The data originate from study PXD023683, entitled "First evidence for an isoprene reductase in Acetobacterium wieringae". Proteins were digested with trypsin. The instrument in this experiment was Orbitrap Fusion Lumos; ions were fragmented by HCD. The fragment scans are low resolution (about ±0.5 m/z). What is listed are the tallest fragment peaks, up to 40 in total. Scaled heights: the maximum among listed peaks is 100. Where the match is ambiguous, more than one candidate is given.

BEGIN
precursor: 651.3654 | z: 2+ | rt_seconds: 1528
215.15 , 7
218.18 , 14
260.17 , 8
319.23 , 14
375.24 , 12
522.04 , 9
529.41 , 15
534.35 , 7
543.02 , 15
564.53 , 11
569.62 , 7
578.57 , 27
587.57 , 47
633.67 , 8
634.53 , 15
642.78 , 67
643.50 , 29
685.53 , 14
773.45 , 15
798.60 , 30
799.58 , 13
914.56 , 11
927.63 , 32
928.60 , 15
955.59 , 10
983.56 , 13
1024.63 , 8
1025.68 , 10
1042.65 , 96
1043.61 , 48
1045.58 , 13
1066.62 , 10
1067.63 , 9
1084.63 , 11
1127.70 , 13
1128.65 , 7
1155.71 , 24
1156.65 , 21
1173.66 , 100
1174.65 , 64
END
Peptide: KMDEIRPITAK, probability 99%
Elemental formula: C56H100N16O17S
Theoretical neutral mass: 1300.7173 Da
Precursor mass error: -0.8 ppm
Share of listed intensity explained: 84%
Precursor neutral mass: 1300.716 Da
Marked peaks: y2 (218.18), y3 (319.23), y5 (529.41), y6 (685.53), y7 (798.60), y8 (927.63), y9 (1042.65), y9++ (522.04), y10 (1173.66), y10++ (587.57), b2 (260.17), b3 (375.24), b6 (773.45), b8 (983.56), b9 (1084.63), b9++ (543.02), b10 (1155.71), y9-H2O (1024.63), y9-NH3 (1025.68), b9-H2O (1066.62), a8 (955.59), a10 (1127.70), b10++ or y10-H2O++ (578.57), parent-H2O++ (642.78), y7 M+1 (799.58), y8 M+1 (928.60), y9 M+1 (1043.61), y10 M+1 (1174.65)